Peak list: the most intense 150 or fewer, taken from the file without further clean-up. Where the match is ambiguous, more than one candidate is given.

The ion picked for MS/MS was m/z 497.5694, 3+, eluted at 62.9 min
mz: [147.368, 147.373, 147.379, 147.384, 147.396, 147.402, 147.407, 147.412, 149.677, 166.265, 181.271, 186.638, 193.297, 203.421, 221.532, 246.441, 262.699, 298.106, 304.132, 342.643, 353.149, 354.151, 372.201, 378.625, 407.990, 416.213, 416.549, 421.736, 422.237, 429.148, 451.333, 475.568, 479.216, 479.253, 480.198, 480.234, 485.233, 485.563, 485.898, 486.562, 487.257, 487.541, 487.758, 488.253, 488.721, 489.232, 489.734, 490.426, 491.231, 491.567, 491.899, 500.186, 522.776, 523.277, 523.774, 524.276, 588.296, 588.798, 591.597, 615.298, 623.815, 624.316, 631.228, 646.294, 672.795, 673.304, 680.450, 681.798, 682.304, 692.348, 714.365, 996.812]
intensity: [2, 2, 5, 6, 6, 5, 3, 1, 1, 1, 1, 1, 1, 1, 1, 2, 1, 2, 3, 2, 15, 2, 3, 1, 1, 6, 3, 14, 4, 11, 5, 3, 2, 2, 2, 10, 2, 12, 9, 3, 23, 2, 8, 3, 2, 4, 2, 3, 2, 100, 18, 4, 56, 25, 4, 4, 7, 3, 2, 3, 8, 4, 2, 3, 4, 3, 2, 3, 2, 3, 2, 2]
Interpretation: EDAMAMVDHCLKK
How sure: 99%
PTMs: none
Molecular formula: C61H103N17O20S3
Calculated mass: 1489.6727 Da
Mass error: +9.1 ppm
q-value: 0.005
From protein: Matrin-3 (MATR3, P43243)
Protein positions: 543-555
Species: Homo sapiens
Neutral mass: 1489.686 Da
Order taken from the database: E1-D2, D8-K12
Fragment matches: y6++ = 372.201; y7++ = 421.736; y8++ = 487.257; y9++ = 522.776; y10++ = 588.296; y11++ = 623.815; y11+++ = 416.213; b12++ = 672.795; y11-NH3++ = 615.298; b3-H2O+ = 298.106; b4-H2O+ = 429.148; b5-H2O+ = 500.186; b6-H2O+ = 631.228; precursor-H2O+++ = 491.567; y11+++ isotope = 416.549; y7++ isotope = 422.237; y8++ isotope = 487.758; precursor-H2O+++ isotope = 491.899; y9++ isotope = 523.277; y9++ 2nd isotope = 523.774; y9++ 3rd isotope = 524.276; y10++ isotope = 588.798; y11++ isotope = 624.316

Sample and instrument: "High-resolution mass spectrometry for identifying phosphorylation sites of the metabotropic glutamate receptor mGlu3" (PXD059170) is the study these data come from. The sample comes from Homo sapiens. Experimental condition: strain: HEK293F; material: purified mGlu3-beta-arrestin1-scFv30 protein complex; genotype: co-expression of FLAG-mGlu3, beta-arrestin1-scFv30 and GRK2; medium: SMM293-TII expression medium; time: 48 h post-transfection; extract: Fe-NTA phosphopeptide enrichment of tryptic digest. The protease used was trypsin. MS2 spectra: CID, acquired on Orbitrap Fusion.